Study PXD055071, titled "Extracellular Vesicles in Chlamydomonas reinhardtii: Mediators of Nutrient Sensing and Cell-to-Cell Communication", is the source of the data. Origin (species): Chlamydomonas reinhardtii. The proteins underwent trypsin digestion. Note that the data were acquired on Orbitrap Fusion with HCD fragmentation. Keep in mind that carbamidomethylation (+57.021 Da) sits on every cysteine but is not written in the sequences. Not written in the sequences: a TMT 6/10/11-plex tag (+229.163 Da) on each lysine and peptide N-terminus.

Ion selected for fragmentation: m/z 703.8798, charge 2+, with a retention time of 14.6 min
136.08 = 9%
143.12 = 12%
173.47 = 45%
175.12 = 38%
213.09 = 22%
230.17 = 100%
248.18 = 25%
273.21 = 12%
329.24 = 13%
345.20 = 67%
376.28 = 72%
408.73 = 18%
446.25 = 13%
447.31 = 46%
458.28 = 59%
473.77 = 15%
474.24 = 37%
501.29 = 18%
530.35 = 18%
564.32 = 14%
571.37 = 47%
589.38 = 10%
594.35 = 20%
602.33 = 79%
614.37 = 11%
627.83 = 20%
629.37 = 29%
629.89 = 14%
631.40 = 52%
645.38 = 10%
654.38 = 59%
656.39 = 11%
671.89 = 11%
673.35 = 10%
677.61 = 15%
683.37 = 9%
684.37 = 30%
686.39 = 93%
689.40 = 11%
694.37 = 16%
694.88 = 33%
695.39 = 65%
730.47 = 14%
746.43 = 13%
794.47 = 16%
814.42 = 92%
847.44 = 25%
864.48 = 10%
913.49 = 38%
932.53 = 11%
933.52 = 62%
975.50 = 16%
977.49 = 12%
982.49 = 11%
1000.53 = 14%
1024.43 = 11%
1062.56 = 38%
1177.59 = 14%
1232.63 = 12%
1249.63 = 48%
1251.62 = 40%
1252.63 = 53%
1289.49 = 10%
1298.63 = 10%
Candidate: DEPIYQASVR [99%]
Modified residues: only the fixed ones
Monoisotopic mass: 1405.7404 Da
Precursor error: +3.3 ppm
Cleavages seen: 6 of 9
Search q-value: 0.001
Observed mass: 1405.745 Da
Annotated peaks:
230.17 → intact tag
345.20 → b1
933.52 → y8
175.12 → y1
1062.56 → y9
474.24 → b2
694.88 → prec-H2O++
684.37 → b4
847.44 → b5
975.50 → b6
446.25 → a2
1232.63 → b9
656.39 → a4
136.08 → imm Y